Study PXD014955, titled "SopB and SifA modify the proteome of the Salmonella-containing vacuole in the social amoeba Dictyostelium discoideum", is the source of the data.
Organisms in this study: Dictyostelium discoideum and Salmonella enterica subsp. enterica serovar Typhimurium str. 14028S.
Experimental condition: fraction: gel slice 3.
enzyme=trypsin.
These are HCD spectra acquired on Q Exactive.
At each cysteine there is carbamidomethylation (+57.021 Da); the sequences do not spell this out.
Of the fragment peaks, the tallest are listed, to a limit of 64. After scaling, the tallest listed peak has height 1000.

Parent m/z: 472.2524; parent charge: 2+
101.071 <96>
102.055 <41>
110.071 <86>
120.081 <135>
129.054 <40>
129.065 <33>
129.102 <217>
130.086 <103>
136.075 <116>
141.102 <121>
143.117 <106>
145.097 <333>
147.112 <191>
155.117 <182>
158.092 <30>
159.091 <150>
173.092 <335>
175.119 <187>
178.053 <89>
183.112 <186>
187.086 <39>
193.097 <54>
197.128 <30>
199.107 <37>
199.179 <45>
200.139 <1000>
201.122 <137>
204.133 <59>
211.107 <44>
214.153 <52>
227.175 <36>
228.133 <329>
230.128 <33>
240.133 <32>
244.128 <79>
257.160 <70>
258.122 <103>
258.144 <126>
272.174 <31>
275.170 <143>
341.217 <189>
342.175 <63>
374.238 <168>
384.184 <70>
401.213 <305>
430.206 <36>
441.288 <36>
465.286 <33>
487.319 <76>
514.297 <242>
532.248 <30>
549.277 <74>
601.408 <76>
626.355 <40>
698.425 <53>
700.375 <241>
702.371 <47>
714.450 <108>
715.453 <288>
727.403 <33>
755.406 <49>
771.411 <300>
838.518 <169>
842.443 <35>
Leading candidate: TAAWIPER
Certainty: 0.99
Mods: none | Formula: C43H66N12O12 | Theoretical neutral mass: 942.4923 Da | Intensity explained: 31% | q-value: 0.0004 | Protein: Lysosomal beta glucosidase (gluA, Q23892) | Protein's organism: Dictyostelium discoideum
Fragment ions: y1 = 175.119 | y3 = 401.213 | y4 = 514.297 | y5 = 700.375 | y6 = 771.411 | y7 = 842.443 | b2 = 173.092 | b3 = 244.128 | b4 = 430.206 | y1-NH3 = 158.092 | y3-NH3 = 384.184 | y5-NH3++ = 342.175 | a2 = 145.097 | immonium E = 102.055 | immonium W = 159.091